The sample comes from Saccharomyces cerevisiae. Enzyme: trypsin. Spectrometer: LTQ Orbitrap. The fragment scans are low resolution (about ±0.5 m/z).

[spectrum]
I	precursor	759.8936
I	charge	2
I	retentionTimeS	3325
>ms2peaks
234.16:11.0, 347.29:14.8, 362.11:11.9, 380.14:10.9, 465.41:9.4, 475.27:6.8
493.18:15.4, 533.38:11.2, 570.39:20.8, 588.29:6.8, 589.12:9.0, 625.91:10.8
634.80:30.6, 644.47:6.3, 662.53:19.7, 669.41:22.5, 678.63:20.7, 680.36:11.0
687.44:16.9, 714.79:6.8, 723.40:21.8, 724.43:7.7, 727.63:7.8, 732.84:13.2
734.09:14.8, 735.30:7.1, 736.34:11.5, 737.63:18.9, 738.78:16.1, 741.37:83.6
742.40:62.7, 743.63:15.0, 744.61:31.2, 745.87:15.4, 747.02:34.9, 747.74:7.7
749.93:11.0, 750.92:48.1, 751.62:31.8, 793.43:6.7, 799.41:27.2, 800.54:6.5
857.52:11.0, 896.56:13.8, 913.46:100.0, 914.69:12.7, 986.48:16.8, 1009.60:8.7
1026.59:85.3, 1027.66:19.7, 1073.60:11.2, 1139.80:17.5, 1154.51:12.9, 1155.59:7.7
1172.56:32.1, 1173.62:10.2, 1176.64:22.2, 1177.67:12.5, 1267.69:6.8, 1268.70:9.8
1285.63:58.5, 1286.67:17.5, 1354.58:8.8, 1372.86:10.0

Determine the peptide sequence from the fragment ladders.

The precursor sits at m/z 759.8936 with charge 2+, so the neutral mass is 1517.773 Da.

y-ion ladder, read starting at the C-terminus, from H2O plus a proton (19.018):
y2 234.16: +215.14 = maybe K/Q + S, or N + T; order not shown
y3 347.29: +113.13 = L/I
y(n) 533.38: +186.09 = maybe W, or A + D, or E + G, or S + V; order not shown
y(n) 799.41: +266.03 = maybe E + H; order not shown
y(n) 913.46: +114.05 = N
y(n) 1026.59: +113.13 = L/I
y(n) 1139.80: +113.21 = L/I
y(n) 1268.70: +128.90 = E
Subtract the last y ion from the whole peptide (MH+): 250.08 = maybe H + L/I, or S + Y; order not shown

b series, N-terminal end first, starting from the mass of a proton (1.007):
b(n) 380.14: +379.13 = residues not identified by this step
b(n) 493.18: +113.04 = L/I
b(n) 857.52: +364.34 = residues not identified by this step
b(n) 986.48: +128.96 = E
b(n) 1073.60: +87.12 = S
b(n) 1172.56: +98.96 = V
b(n) 1285.63: +113.07 = L/I
The whole peptide (MH+ - H2O) lies 215.14 above the last b ion, matching maybe K/Q + S, or N + T; order not shown

b 857.52 plus y 799.41 differs from the neutral mass plus two protons by 137.14 = H

Together the steps give [250.08]ELLNHESVL[215.14], with each open stretch written as its mass. L stands for leucine or isoleucine, which have the same mass.

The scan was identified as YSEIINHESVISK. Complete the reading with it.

Gap 250.08 -> YS (250.095)
Gap 215.14 -> SK (215.127)
Its calculated mass is 1517.773 Da, and the precursor gives 1517.773.

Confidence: secure
Fragment matches: 234.16 is y(2) | 347.29 is y(3) | 533.38 is y(5) | 799.41 is y(7) | 913.46 is y(8) | 1026.59 is y(9) | 1139.80 is y(10) | 570.39 is y(10)²⁺ | 1268.70 is y(11) | 634.80 is y(11)²⁺ | 380.14 is b(3) | 493.18 is b(4) | 857.52 is b(7) | 986.48 is b(8) | 1073.60 is b(9) | 1172.56 is b(10) | 1285.63 is b(11) | 644.47 is y(6)-H2O | 669.41 is y(12)-H2O²⁺ | 362.11 is b(3)-H2O | 475.27 is b(4)-H2O | 588.29 is b(5)-H2O | 1154.51 is b(10)-H2O | 1267.69 is b(11)-H2O | 1354.58 is b(12)-H2O | 750.92 is parent-H2O²⁺ | 800.54 is y(7) isotope | 1027.66 is y(9) isotope | 1173.62 is b(10) isotope | 1286.67 is b(11) isotope